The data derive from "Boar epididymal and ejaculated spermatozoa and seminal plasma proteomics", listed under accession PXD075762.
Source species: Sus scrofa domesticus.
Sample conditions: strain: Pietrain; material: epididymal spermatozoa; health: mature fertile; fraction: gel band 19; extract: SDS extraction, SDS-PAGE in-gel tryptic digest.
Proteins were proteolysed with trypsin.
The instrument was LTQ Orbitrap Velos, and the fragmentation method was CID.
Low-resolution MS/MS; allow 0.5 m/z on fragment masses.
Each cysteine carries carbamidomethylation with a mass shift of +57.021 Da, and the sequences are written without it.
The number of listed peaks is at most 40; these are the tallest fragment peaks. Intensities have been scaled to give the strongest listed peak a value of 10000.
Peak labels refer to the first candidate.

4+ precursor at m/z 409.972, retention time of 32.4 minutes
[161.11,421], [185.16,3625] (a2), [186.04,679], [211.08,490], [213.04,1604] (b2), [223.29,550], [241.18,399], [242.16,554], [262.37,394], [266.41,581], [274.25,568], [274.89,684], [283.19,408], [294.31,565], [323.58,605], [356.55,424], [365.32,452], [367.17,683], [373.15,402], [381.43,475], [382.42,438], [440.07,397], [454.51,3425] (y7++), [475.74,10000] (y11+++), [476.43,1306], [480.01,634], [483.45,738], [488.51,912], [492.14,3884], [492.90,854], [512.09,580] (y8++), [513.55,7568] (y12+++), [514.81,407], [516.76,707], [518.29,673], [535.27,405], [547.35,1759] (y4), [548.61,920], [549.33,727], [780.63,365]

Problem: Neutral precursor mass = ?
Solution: A neutral mass of 1635.859 Da follows from (m/z − 1.00728) × 4.

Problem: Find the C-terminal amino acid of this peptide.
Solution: Arginine [R].

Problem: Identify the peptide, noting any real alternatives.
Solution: VIM[Oxidation]RVDFNVPM[Oxidation]KR
Posterior probability: 95%

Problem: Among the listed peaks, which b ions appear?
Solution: b2.